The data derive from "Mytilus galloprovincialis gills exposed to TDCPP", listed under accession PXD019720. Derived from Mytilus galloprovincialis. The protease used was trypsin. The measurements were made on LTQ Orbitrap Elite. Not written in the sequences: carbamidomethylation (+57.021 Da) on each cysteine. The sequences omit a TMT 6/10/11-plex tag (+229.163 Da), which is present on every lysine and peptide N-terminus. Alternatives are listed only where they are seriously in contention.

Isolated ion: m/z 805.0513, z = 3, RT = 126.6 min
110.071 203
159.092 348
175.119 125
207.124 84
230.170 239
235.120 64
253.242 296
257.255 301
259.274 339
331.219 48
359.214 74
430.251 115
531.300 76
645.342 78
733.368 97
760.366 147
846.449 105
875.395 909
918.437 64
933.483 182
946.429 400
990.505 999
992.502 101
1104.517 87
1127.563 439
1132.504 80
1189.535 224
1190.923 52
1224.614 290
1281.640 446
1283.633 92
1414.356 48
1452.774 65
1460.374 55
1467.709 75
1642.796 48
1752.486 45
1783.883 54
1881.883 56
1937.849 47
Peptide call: EATNDDAWGPHGSLMNEIAR
Probability: 99%
Modified residues: only the fixed ones; Molecular formula: C99[13C]4H158N29[15N]O35S; Matched intensity: 79%; Protein match: ENTH domain-containing protein (MGAL_10B092341A, A0A8B6GQZ1); Position in protein: 32-51; Protein's organism: Mytilus galloprovincialis; Precursor neutral mass: 2412.132 Da
Peak annotations: 990.51 is y9 | 875.40 is b6 | 1281.64 is y12 | 1127.56 is y10 | 946.43 is b7 | 159.09 is immonium W | 1224.61 is y11 | 230.17 is whole tag | 1189.54 is b9 | 110.07 is immonium H | 933.48 is y8 | 760.37 is b5 | 175.12 is y1 | 430.25 is b2 | 846.45 is y7 | 733.37 is y6 | 1104.52 is a8 | 207.12 is internal PH-CO | 1132.50 is b8 | 645.34 is b4 | 531.30 is b3 | 1467.71 is y13 | 359.21 is b1 | 918.44 is a7 | 235.12 is internal PH | 331.22 is a1